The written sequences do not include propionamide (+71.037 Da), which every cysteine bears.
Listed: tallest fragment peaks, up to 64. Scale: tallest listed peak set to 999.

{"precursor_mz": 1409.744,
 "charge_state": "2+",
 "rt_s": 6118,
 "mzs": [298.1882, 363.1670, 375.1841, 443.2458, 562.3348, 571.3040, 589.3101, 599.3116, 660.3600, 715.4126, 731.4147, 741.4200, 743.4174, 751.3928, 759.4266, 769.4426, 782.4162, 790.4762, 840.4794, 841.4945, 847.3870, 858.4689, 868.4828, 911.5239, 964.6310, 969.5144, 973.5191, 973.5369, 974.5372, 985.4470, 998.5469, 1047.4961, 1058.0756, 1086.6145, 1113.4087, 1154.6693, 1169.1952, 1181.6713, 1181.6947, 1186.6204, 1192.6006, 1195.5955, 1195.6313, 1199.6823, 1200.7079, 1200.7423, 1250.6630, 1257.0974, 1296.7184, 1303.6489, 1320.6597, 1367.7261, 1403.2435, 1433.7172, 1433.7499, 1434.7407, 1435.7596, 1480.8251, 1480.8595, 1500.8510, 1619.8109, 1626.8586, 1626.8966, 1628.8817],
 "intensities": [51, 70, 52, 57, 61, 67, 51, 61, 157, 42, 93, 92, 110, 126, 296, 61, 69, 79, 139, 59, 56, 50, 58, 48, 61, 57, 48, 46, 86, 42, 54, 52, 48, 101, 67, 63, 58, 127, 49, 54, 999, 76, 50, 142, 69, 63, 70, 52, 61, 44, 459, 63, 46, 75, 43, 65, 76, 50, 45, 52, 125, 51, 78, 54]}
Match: TISSSLAVVDLIDAIQPGCINYDLVK
Assignment confidence: 90%
Modified residues: only the fixed ones; Calculated mass: 2817.4834 Da; Share of listed intensity explained: 56%; Backbone bonds with an ion: 10 of 25; Protein: Plastin-3 (PLS3, P13797); Residues: 548-573; Observed mass: 2817.473 Da
Ion assignments:
1192.6006  y10+
1320.6597  y11+
759.4266  b8+
660.3600  b7+
1199.6823  b12+
840.4794  b9-H2O+
1181.6713  b12-H2O+
751.3928  y6+
1619.8109  y14+
1086.6145  b11+
741.4200  b8-H2O+
1626.8966  b16+
1250.6630  y23-NH3++
571.3040  b6-H2O+
1367.7261  b14-H2O+
1296.7184  b13-H2O+
589.3101  b6+
1480.8251  b15-H2O+
973.5191  b10+
1303.6489  y11-NH3+
1433.7499  y12+

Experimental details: Sample origin: Homo sapiens. Conditions of this sample: material: cerebral cortex; clinical group: chronic traumatic encephalopathy; extract: sarkosyl-insoluble fraction. Digestion enzyme: trypsin. Instrument = timsTOF Pro.